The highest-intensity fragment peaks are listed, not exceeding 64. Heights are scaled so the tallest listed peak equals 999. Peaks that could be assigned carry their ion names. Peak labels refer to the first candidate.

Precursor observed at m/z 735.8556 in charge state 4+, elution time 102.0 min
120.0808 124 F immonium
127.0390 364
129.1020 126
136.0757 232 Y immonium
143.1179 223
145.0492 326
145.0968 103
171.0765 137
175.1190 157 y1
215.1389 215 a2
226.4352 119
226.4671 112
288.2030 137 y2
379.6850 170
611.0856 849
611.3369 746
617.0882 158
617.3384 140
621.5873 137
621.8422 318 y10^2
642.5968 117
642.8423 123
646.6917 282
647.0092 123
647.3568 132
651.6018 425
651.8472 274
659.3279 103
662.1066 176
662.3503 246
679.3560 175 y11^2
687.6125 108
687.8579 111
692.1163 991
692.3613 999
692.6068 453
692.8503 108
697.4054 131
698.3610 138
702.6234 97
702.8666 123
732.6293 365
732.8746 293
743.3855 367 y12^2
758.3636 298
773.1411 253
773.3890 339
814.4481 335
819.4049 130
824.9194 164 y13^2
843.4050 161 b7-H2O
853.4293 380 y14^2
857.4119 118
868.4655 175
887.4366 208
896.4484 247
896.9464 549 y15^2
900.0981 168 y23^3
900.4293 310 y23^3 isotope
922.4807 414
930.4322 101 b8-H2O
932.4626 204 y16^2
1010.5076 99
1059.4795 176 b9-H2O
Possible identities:
- ELEDRFASEASGYQDNIARLEEEIR: probable, 90%
PTMs: none
Molecular formula: C124H194N36O47
Monoisotopic mass: 2939.3897 Da
Explained intensity: 24%
Cleavages seen: 10 of 24
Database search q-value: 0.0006
Protein: Desmin (DES, P17661)
Residues whose order the peaks leave open: E1-L2, E3-E9, N16-E23

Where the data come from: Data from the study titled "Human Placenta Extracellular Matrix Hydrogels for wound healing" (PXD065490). Taxon: Homo sapiens. Protease: trypsin. The data come from Orbitrap Exploris 480.